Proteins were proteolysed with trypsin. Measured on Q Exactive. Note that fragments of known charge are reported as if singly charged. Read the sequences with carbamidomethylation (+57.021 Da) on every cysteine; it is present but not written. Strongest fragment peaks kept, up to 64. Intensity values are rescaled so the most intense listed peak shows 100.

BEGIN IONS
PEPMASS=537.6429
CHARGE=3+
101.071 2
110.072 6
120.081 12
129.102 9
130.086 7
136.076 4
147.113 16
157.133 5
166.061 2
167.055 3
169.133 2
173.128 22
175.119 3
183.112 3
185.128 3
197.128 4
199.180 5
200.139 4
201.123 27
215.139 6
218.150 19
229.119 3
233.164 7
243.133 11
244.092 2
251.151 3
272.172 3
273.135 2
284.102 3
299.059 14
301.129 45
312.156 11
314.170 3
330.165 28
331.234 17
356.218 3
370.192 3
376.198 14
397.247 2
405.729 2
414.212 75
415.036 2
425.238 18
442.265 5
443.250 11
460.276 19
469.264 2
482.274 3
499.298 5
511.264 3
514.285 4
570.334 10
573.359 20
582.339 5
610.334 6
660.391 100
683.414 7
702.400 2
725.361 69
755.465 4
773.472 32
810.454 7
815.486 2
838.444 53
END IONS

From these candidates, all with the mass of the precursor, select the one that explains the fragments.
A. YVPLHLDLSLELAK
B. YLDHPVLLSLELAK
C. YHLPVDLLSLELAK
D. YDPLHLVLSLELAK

C

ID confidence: high
Fragment assignments:
Imm-H 110.072
y1-H2O 129.102
y1-NH3 130.086
Imm-Y 136.076
y1 147.113
internal-LA-CO 157.133
internal-PV-CO 169.133
internal-LA 185.128
internal-PV 197.128
y2-H2O 200.139
y2-NH3 201.123
internal-LE-CO 215.139
y2 218.150
internal-DL 229.119
internal-LE 243.133
internal-HL 251.151
a2 273.135
b2 301.129
internal-PVD 312.156
internal-ELA 314.170
internal-SLE 330.165
y3 331.234
internal-LEL 356.218
b3 414.212
internal-LPVD 425.238
y4-H2O 442.265
y4-NH3 443.250
y4 460.276
b4 511.264
y5 573.359
a5 582.339
b5 610.334
y6 660.391
b6 725.361
y7-H2O 755.465
y7 773.472
a7 810.454
b7 838.444